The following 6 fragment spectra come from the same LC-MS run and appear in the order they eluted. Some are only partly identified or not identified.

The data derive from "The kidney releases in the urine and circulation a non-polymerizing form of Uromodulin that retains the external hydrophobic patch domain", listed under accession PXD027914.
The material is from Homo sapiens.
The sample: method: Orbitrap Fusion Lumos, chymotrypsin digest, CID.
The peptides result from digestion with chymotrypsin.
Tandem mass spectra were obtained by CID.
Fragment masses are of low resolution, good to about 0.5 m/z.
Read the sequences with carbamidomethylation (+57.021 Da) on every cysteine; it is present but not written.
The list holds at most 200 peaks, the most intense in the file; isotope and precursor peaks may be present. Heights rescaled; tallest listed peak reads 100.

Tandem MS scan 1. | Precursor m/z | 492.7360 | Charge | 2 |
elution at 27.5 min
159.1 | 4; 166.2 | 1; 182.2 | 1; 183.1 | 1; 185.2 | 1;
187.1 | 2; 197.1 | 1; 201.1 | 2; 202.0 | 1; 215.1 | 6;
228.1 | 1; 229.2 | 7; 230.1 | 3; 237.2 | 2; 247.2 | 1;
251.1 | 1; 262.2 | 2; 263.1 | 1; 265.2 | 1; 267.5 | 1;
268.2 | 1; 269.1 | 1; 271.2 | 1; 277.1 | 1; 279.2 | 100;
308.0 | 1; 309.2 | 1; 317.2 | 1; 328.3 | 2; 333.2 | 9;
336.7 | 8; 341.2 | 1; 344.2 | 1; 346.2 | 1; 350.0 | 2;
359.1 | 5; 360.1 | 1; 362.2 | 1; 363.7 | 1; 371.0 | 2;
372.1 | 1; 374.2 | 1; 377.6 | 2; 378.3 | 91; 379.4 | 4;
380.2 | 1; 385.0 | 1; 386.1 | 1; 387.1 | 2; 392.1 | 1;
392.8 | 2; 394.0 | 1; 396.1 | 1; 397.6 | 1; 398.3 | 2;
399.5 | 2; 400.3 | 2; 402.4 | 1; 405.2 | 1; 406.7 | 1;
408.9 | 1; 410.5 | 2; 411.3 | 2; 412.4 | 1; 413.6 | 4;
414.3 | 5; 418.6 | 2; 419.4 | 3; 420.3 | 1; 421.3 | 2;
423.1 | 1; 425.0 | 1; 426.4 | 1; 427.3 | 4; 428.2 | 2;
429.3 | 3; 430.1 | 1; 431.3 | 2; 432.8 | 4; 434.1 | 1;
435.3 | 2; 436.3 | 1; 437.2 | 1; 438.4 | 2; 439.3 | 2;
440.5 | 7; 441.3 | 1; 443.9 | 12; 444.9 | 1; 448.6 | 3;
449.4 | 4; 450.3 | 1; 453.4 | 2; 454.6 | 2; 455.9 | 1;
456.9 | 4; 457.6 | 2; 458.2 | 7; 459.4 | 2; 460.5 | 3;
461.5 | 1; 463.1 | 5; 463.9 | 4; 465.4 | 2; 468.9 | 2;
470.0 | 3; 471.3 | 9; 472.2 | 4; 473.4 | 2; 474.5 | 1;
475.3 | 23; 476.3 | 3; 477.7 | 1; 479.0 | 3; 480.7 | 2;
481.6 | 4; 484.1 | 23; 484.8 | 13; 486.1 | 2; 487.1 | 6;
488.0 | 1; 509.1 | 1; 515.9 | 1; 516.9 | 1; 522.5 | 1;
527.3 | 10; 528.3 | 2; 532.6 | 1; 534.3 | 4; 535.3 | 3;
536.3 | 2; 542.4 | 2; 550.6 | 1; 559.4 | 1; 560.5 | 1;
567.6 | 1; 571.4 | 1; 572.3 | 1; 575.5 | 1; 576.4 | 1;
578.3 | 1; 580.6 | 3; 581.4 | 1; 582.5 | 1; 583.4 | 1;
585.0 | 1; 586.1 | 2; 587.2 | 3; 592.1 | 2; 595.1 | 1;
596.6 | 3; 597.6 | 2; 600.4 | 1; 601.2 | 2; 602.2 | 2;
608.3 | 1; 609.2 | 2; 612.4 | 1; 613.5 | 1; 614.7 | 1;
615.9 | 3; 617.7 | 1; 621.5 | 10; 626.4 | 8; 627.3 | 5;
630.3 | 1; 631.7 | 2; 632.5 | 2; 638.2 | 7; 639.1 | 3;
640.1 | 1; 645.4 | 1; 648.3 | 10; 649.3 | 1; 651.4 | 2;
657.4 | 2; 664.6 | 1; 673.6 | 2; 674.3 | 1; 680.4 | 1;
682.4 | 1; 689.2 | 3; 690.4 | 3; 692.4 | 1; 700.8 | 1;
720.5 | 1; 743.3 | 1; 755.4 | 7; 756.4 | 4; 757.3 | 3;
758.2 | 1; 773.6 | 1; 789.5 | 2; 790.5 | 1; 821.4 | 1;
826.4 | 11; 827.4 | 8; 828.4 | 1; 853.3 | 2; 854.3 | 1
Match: SAAEVEEHL
Confidence: strong, 95%
Mods: none; Chemical formula: C41H65N11O17; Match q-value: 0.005; Species: Homo sapiens
What each peak is:
378.3,y6²⁺
484.1,parent-H2O²⁺
826.4,y7
527.3,y4
626.4,y5
755.4,y6
458.2,b5
359.1,b4
159.1,b2
756.4,y6 M+1
459.4,b5 M+1
528.3,y4 M+1
360.1,b4 M+1

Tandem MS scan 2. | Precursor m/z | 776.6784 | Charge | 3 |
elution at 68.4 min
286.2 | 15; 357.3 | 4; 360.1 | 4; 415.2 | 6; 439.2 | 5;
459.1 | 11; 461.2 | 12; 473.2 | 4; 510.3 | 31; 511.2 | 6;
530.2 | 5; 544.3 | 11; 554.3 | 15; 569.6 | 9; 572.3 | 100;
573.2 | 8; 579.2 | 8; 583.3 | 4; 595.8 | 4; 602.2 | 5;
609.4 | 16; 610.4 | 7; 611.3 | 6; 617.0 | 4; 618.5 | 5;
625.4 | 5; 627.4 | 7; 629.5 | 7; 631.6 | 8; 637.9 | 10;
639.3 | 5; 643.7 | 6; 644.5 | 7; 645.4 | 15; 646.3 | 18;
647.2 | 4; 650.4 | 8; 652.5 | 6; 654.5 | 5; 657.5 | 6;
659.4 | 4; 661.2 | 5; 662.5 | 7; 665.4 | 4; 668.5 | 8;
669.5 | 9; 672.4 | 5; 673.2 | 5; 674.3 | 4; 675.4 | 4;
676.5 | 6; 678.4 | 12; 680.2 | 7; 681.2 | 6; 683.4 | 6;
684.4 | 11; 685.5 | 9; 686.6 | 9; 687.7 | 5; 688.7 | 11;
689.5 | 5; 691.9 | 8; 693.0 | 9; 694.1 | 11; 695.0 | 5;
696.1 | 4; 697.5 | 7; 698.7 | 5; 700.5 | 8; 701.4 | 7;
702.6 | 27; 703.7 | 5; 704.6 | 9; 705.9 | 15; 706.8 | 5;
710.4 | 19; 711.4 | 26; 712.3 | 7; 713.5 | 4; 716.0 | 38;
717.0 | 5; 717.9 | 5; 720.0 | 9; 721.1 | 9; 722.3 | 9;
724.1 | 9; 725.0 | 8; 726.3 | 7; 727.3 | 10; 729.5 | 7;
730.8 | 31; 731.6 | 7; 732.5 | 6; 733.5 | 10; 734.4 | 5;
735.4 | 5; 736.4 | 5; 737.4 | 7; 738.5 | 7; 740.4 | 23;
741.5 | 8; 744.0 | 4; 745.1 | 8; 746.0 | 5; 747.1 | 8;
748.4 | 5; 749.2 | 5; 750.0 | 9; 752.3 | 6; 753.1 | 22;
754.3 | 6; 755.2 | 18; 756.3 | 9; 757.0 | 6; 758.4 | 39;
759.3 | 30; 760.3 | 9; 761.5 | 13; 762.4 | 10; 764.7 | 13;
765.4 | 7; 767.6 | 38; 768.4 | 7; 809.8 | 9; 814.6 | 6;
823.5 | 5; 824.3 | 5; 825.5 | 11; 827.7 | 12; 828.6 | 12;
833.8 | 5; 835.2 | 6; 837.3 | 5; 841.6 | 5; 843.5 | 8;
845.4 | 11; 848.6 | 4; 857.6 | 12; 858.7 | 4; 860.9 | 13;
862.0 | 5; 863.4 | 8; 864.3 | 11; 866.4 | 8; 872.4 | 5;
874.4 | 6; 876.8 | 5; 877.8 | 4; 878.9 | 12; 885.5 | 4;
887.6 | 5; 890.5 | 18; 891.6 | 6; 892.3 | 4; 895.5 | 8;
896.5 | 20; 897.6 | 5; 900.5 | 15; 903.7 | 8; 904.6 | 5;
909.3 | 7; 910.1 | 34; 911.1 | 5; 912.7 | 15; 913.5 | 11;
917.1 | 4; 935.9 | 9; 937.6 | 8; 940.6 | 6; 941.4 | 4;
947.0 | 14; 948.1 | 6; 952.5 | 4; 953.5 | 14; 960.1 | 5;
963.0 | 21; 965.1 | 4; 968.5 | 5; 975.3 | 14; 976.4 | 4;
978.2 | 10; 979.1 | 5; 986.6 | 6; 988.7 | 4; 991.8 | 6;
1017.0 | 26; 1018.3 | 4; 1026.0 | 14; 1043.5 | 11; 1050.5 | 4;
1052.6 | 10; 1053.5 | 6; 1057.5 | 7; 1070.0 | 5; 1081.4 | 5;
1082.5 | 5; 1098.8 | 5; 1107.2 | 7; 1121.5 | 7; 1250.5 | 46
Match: unassigned

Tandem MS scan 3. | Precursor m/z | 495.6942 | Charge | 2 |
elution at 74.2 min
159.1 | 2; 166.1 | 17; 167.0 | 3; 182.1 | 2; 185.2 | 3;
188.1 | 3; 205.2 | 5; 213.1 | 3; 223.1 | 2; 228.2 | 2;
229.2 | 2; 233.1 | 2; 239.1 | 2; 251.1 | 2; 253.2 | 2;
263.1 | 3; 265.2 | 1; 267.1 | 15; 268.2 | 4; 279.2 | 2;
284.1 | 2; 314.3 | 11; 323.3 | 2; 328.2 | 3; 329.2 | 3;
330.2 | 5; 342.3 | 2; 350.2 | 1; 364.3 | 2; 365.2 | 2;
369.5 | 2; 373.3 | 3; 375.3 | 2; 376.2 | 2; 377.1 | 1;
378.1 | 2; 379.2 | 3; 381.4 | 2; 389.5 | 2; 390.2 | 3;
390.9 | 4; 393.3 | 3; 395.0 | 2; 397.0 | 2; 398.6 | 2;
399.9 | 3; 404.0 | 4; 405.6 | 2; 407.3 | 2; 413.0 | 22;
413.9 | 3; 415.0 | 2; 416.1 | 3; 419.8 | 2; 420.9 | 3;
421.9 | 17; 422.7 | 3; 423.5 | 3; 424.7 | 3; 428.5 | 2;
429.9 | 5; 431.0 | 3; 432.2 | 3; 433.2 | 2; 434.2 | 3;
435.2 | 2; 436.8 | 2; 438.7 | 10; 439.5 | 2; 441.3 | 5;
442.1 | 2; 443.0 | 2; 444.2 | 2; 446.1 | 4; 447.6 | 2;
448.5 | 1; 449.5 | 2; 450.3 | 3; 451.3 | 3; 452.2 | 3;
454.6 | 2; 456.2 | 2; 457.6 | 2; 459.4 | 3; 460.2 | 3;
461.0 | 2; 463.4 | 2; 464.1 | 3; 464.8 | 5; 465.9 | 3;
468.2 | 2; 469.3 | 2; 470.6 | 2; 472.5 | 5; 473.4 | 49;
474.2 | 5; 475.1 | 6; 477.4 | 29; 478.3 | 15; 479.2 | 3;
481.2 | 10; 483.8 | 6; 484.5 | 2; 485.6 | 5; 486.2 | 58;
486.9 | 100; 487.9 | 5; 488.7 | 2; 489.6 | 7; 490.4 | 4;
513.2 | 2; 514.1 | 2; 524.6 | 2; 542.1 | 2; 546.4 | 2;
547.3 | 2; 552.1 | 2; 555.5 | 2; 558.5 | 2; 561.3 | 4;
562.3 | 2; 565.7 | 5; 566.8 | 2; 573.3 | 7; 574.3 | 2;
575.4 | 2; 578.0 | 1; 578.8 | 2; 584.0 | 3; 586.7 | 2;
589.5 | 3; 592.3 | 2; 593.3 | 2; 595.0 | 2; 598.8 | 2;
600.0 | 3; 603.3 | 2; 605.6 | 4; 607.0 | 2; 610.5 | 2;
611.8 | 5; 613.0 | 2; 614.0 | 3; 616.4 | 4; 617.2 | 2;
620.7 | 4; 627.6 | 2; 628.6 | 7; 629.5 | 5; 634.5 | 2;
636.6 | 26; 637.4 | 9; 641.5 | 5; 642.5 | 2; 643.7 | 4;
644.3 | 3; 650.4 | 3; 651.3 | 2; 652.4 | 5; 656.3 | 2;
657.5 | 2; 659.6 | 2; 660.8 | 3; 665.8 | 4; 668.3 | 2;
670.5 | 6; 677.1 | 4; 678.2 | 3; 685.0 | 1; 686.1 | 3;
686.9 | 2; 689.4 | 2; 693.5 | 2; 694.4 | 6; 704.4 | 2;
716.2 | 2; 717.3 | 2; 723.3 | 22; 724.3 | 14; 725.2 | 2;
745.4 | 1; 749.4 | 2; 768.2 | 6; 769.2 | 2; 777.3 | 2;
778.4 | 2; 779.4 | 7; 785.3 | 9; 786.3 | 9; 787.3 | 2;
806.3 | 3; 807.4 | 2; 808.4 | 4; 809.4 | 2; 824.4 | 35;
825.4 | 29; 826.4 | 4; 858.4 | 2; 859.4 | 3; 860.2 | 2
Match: no reliable match

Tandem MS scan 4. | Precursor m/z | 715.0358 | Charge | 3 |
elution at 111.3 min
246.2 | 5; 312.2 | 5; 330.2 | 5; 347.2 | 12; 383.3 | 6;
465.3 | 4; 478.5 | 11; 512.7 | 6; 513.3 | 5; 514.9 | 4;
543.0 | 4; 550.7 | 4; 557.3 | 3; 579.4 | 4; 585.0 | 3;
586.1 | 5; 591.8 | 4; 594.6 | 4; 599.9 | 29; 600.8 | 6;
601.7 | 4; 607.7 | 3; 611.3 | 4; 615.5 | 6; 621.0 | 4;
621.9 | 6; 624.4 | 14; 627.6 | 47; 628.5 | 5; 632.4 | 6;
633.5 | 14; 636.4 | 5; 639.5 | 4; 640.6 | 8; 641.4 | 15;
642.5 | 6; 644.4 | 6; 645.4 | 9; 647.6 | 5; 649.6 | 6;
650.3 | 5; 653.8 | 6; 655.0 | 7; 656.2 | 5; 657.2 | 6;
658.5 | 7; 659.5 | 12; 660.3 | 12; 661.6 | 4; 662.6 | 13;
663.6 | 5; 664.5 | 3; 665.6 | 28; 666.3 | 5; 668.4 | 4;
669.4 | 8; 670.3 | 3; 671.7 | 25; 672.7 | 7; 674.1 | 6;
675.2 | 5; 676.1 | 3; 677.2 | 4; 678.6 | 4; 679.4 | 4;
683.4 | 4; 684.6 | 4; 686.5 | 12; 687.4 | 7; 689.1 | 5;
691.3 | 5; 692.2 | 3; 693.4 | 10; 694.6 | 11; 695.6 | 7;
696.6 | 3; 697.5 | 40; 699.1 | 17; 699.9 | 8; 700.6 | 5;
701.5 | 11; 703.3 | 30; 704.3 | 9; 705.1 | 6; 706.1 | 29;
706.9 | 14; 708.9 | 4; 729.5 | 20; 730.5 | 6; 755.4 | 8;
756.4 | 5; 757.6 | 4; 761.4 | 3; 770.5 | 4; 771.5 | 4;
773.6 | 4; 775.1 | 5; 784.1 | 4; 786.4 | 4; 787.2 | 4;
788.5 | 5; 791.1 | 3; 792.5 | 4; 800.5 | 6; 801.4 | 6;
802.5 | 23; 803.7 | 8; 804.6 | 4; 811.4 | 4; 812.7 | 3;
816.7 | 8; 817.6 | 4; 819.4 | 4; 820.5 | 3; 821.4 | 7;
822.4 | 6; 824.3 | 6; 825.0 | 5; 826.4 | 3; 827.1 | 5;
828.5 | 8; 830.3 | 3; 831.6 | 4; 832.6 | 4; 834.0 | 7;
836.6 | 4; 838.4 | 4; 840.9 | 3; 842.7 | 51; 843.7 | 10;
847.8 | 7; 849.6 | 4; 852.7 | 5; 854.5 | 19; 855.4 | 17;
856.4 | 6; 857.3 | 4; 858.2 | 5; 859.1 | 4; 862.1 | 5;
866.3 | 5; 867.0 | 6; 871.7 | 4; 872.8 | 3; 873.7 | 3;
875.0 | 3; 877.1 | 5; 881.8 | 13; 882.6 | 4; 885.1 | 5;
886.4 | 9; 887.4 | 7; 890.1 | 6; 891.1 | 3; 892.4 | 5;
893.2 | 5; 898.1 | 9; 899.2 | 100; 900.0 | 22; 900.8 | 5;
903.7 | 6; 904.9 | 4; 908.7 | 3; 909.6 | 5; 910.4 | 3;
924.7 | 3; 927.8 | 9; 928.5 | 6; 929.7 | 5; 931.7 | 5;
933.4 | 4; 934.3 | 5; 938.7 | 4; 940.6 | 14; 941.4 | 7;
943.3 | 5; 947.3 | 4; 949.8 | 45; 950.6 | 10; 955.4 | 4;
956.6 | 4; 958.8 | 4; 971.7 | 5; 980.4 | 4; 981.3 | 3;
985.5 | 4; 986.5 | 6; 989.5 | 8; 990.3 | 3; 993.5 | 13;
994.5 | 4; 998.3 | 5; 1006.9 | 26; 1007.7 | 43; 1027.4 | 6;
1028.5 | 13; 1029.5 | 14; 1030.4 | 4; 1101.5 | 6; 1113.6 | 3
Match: HLIDYLVTSDGKDPEITNL
Confidence: very strong, 99%
Mods: none; Chemical formula: C95H151N23O33; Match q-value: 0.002; Species: Homo sapiens
What each peak is:
899.2,b16²⁺
842.7,b15²⁺
949.8,b17²⁺
1006.9,b18²⁺
671.7,b18³⁺ or b12²⁺
729.5,b13²⁺
854.5,b7
940.6,b17-H2O²⁺
624.4,b5-H2O
633.5,b17³⁺
686.5,y6
347.2,y3
478.5,b8²⁺
645.4,y12²⁺
755.4,b6
687.4,y6 M+1
986.5,y9
1101.5,y10
756.4,b6 M+1
246.2,y2

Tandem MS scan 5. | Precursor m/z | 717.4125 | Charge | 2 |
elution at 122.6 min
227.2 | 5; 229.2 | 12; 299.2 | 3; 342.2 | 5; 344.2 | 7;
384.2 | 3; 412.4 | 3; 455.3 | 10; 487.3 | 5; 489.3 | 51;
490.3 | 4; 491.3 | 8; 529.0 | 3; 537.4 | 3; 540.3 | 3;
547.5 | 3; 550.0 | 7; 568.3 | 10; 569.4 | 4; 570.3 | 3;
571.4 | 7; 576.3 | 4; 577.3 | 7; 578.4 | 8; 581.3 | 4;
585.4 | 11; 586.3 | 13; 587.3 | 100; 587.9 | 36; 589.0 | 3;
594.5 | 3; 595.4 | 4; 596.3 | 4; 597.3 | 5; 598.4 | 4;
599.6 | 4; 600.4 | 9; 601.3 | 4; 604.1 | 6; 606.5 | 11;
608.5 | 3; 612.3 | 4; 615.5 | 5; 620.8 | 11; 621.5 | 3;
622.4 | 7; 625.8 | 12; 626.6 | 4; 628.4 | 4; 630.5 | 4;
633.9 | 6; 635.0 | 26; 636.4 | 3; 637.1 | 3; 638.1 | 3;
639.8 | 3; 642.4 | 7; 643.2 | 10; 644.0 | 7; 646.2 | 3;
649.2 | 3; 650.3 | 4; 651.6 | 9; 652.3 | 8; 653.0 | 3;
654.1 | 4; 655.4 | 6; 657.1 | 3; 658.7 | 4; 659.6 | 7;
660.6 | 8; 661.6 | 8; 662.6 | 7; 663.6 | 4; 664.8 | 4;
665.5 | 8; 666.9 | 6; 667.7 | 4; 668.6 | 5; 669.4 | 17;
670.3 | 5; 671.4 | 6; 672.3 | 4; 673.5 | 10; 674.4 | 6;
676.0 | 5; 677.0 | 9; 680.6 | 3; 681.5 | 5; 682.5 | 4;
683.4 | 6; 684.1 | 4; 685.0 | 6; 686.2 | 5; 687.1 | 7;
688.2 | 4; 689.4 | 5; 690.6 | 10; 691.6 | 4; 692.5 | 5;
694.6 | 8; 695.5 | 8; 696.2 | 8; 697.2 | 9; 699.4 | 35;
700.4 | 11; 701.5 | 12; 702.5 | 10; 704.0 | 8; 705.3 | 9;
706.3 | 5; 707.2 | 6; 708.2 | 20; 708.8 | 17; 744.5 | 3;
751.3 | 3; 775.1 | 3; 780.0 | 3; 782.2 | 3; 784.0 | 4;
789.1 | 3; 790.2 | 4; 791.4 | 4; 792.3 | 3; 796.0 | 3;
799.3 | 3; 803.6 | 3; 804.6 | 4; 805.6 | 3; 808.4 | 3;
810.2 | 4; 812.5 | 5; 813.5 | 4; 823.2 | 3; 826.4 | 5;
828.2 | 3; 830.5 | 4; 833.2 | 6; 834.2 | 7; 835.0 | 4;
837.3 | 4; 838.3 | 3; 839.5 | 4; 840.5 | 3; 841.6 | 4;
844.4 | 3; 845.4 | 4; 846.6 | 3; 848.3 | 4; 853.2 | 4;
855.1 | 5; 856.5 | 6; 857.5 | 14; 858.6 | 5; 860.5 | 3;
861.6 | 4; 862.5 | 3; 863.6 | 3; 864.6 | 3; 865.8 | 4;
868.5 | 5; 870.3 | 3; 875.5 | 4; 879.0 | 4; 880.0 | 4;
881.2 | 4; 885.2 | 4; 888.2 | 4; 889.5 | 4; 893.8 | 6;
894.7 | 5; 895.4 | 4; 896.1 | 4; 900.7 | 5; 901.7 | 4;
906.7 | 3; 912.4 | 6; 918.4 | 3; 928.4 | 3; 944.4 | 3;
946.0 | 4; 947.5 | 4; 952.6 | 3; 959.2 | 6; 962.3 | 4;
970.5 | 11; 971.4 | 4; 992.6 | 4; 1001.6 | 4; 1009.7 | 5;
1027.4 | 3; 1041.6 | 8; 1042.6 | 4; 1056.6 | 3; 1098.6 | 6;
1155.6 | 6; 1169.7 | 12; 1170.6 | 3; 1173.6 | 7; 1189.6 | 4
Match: IGKGMLTGVIAGAVF
Confidence: very strong, 99%
Mods: none; Chemical formula: C66H112N16O17S; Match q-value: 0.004; Species: Homo sapiens
What each peak is:
635.0,b14²⁺
708.2,parent-H2O²⁺
857.5,b9
701.5,b7
1169.7,b13
970.5,b10
585.4,b13²⁺
600.4,b6
1041.6,b11
577.3,y6
1098.6,b12
858.6,b9 M+1
487.3,b5
601.3,b6 M+1
971.4,b10 M+1
1042.6,b11 M+1
1170.6,b13 M+1
299.2,b3

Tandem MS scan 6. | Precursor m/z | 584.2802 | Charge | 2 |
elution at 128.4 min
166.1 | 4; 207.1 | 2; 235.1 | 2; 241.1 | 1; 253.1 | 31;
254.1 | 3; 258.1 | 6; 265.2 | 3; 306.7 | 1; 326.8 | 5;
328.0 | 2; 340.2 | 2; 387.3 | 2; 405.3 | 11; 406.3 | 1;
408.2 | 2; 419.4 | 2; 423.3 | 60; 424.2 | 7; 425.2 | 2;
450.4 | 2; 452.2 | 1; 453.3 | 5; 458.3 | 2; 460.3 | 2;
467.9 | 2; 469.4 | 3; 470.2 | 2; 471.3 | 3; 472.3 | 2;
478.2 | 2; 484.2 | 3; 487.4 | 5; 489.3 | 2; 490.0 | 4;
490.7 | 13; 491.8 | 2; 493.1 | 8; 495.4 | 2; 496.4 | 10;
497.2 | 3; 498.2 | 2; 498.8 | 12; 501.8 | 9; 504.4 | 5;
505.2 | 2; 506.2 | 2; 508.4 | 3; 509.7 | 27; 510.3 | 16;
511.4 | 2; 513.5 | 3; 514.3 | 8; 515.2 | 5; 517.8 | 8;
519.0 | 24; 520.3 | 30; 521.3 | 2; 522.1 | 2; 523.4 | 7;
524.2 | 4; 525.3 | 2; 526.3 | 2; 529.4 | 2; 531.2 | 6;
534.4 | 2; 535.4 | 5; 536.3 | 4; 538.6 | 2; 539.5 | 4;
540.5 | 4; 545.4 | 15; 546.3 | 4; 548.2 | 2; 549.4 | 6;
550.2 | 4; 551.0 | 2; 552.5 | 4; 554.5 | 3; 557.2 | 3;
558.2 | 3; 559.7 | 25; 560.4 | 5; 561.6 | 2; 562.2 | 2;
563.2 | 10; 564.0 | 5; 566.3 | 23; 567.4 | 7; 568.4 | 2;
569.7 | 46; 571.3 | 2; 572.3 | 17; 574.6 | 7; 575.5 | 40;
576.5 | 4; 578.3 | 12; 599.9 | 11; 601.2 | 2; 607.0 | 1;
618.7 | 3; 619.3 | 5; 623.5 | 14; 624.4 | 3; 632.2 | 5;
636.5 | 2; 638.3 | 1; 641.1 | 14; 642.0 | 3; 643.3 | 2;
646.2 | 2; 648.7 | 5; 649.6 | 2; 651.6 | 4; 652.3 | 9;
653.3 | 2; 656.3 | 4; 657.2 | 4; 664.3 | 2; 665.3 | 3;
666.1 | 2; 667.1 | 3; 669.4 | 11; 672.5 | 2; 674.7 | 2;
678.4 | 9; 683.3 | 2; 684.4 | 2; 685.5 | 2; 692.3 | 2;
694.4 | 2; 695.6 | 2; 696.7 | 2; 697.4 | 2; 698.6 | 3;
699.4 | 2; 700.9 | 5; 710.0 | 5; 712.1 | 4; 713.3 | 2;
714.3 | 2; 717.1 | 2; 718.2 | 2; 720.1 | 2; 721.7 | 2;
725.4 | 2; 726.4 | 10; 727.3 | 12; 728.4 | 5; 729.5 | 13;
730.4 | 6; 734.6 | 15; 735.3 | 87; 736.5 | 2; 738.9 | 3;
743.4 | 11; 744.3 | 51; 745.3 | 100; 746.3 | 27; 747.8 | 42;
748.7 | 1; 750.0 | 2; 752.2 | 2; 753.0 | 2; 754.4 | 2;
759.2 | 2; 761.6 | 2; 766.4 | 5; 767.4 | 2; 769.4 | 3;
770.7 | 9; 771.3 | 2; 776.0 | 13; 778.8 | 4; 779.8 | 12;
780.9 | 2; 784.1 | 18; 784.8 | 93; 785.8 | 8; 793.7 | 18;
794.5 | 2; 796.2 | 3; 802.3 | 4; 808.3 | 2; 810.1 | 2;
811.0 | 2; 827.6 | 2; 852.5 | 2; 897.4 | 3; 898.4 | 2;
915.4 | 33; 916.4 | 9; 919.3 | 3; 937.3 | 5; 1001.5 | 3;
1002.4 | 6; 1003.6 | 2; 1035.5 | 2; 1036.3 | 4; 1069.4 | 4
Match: WNPM(ox)SIGISF
Confidence: strong, 90%
Mods: oxidation on M4; Chemical formula: C54H78N12O15S; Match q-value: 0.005; Species: Homo sapiens
What each peak is:
745.3,b6
423.3,y4
575.5,parent-H2O²⁺
915.4,b8
253.1,y2
746.3,b6 M+1
545.4,b4
623.5,y6
727.3,b6-H2O
405.3,y4-H2O
916.4,b8 M+1
424.2,y4 M+1
1002.4,b9
632.2,b5
802.3,b7
546.3,b4 M+1
166.1,y1
624.4,y6 M+1
897.4,b8-H2O
1003.6,b9 M+1
406.3,y4-H2O M+1